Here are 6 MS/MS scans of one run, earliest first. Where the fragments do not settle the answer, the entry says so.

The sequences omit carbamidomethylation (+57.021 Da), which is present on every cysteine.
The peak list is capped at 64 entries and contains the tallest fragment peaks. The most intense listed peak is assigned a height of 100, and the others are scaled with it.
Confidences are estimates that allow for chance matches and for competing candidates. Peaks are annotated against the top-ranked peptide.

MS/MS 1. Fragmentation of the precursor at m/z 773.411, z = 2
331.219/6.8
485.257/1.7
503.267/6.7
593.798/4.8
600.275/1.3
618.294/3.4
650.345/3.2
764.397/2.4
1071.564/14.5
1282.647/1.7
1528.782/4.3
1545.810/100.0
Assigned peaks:
- 331.219: y_2
- 485.257: y_4-H2O
- 503.267: y_4
- 593.798: y_11++
- 650.345: y_12++
- 764.397: prec-H2O++
- 1071.564: y_10
- 1282.647: y_12-NH3
- 1545.810: prec
Rank 1: FVLN(+0.98)GAVVQNGDRR (about even); or FVLNGAVVQN(+0.98)GDRR (about even)
Organism: Caulobacter vibrioides

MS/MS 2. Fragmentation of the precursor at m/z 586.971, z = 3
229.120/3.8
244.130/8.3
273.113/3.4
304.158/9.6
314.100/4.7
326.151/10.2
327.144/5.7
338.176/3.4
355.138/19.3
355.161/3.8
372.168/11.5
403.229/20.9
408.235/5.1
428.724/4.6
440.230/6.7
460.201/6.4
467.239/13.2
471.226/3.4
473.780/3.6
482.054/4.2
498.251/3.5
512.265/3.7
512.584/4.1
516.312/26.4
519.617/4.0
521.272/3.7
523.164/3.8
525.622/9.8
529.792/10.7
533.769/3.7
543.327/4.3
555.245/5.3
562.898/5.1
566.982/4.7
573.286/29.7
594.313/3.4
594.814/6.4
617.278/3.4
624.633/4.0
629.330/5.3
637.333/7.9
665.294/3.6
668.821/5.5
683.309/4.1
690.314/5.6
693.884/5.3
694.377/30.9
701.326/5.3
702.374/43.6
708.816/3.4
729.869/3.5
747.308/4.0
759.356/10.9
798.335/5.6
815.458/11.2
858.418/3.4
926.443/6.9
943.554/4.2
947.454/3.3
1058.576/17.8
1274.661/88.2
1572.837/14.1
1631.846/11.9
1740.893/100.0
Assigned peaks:
- 229.120: int LD
- 244.130: int DK
- 304.158: y_2
- 355.138: b_3-NH3
- 372.168: b_3
- 403.229: y_3
- 408.235: y_7++
- 460.201: int SQ(+0.98)DK
- 467.239: b_4-H2O
- 516.312: y_4
- 529.792: y_9++
- 555.245: b_5-NH3
- 594.313: y_10++
- 629.330: y_11-NH3++
- 683.309: b_6-H2O
- 694.377: y_12++
- 701.326: b_6
- 702.374: y_6
- 798.335: b_7-H2O
- 815.458: y_7
- 926.443: b_8-H2O
- 943.554: y_8
- 1058.576: y_9
- 1274.661: y_11
Rank 1: QGWLSQ(+0.98)DKLDAIVER (almost certain)
Share of listed intensity explained: 53% | Organism: Caulobacter vibrioides | Order not fixed by the main ion series: Q1-W3, D10-A11, E14-R15

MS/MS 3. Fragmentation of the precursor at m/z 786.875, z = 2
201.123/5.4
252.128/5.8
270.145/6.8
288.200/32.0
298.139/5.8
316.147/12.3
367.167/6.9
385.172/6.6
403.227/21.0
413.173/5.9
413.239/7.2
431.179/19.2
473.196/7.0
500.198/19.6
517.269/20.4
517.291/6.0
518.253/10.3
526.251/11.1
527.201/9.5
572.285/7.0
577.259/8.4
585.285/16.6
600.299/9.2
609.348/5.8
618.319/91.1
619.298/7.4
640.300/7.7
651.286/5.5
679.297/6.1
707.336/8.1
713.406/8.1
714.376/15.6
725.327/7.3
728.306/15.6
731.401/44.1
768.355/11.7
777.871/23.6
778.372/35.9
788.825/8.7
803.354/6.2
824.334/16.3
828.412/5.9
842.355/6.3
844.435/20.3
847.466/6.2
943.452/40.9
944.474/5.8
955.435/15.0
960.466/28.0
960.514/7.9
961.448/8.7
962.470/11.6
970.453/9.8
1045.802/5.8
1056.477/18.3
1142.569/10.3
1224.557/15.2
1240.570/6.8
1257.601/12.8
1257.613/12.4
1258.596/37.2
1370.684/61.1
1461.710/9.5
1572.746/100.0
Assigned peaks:
- 288.200: y_2
- 298.139: b_3-H2O
- 316.147: b_3
- 403.227: y_3
- 413.173: b_4-H2O
- 431.179: b_4
- 500.198: b_5
- 517.269: y_4
- 600.299: y_5-H2O
- 618.319: y_5
- 713.406: y_6-H2O
- 714.376: y_6-NH3
- 728.306: b_7
- 731.401: y_6
- 777.871: prec-H2O++
- 778.372: prec-NH3++
- 824.334: b_8-H2O
- 828.412: y_7-NH3
- 842.355: b_8
- 943.452: y_8-NH3
- 955.435: b_9
- 960.466: y_8
- 1056.477: b_10
- 1142.569: y_10
- 1240.570: y_11-NH3
- 1257.613: y_11
- 1370.684: y_12
- 1572.746: prec
Rank 1: SDIDS(-18.01)LDNITNDLR (highly likely)
Share of listed intensity explained: 67% | Organism: Caulobacter vibrioides | Order not fixed by the main ion series: S1-D2, L13-R14

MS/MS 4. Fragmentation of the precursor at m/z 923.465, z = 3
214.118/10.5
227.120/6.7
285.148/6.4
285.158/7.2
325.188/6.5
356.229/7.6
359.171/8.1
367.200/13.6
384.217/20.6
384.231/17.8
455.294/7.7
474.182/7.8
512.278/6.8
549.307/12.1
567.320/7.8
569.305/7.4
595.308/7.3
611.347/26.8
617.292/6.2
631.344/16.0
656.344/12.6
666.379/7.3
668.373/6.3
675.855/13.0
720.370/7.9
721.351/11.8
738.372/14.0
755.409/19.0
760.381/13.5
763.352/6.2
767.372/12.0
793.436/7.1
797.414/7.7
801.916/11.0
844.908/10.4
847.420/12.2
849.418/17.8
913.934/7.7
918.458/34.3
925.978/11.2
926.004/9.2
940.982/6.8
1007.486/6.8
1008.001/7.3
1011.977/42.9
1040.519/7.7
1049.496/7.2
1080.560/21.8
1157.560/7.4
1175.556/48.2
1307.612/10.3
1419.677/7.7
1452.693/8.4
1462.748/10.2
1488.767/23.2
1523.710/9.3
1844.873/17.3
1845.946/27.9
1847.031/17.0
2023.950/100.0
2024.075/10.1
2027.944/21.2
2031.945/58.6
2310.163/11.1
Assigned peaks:
- 214.118: b_2
- 285.158: b_3
- 356.229: y_3-H2O
- 367.200: b_4-NH3
- 384.231: b_4
- 474.182: int SEEQ
- 595.308: int PLDPAT
- 611.347: b_6
- 631.344: y_5
- 668.373: b_7
- 738.372: b_8-NH3
- 755.409: b_8
- 760.381: y_6
- 844.908: y_16++
- 847.420: y_7
- 918.458: y_8
- 1007.486: y_19++
- 1080.560: b_11
- 1157.560: y_11-H2O
- 1175.556: y_11
- 1419.677: y_13
- 1462.748: b_15-H2O
Rank 1: VNAVVQGSPLDPATMIGAQ(+0.98)ASEEQLNK (highly likely)
Share of listed intensity explained: 34% | Organism: Caulobacter vibrioides | Order not fixed by the main ion series: V1-N2, V5-Q6, P9-D11, P12-T14, M15-I16, G17-Q19, E23-K27

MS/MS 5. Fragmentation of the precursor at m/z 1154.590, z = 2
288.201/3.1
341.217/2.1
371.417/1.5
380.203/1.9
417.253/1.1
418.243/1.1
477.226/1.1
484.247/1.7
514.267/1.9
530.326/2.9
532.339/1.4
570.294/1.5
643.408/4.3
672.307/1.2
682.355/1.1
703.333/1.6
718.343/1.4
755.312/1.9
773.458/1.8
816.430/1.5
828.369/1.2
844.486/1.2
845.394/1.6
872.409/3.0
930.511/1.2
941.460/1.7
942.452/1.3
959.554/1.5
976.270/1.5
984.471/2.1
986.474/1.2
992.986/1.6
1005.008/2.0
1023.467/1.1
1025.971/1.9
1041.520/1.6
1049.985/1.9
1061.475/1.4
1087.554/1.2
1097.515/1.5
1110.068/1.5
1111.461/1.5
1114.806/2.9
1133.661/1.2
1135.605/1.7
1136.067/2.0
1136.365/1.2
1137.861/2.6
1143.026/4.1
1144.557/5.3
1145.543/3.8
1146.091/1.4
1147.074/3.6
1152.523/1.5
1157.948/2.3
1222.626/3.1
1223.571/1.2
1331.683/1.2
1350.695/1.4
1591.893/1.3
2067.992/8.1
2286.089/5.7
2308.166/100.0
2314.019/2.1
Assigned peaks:
- 288.201: y_2
- 484.247: b_5-NH3
- 530.326: y_4
- 570.294: b_6-H2O
- 643.408: y_5
- 828.369: b_8-NH3
- 845.394: b_8
- 941.460: b_9-NH3
- 1135.605: y_9
- 1222.626: y_10
- 1350.695: y_11
- 2308.166: prec
Rank 1: QVVSSSEQLQSYQ(+0.98)AEIIELR (more likely than not)

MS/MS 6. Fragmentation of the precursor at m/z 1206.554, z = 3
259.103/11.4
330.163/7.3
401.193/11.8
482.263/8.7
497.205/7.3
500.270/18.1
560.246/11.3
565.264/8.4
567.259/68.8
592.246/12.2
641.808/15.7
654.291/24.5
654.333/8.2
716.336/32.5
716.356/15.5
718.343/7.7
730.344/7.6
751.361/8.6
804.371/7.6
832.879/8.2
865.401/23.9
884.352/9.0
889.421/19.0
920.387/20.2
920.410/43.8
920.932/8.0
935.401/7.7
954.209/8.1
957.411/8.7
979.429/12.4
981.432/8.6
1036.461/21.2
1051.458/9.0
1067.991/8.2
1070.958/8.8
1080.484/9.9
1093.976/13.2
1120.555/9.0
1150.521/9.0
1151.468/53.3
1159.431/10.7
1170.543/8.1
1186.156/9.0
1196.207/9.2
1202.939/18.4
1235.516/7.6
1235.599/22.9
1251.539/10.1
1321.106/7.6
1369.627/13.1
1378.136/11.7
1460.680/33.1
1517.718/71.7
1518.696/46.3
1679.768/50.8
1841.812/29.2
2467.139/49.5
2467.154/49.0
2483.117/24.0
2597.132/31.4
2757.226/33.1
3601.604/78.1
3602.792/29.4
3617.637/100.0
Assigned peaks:
- 330.163: int IDT
- 482.263: b_5-H2O
- 500.270: b_5
- 567.259: y_4
- 654.291: y_5
- 716.356: b_7
- 865.401: y_7
- 979.429: y_8
- 1036.461: y_9
- 1151.468: y_10
- 1321.106: y_24++
- 1369.627: y_26-NH3++
- 1378.136: y_26++
- 1460.680: y_13
- 1517.718: y_14
- 2467.154: b_24
- 2483.117: y_22
- 3617.637: prec
Rank 1: VTDAIDTFGGGTANLMNVCYGPLVN(+0.98)GNPNSPYCK (highly likely)
Share of listed intensity explained: 41% | Organism: Caulobacter vibrioides | Order not fixed by the main ion series: V1-I5, D6-T7, G11-T12, A13-Y20, P22-V24, P28-N29, P31-K34

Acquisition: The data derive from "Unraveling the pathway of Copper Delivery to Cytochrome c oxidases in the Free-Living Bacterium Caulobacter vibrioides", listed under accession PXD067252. Species of origin: Caulobacter vibrioides NA1000. Experimental condition: strain: NA1000; material: whole cells. Digestion: trypsin. Mass spectrometer: timsTOF Pro.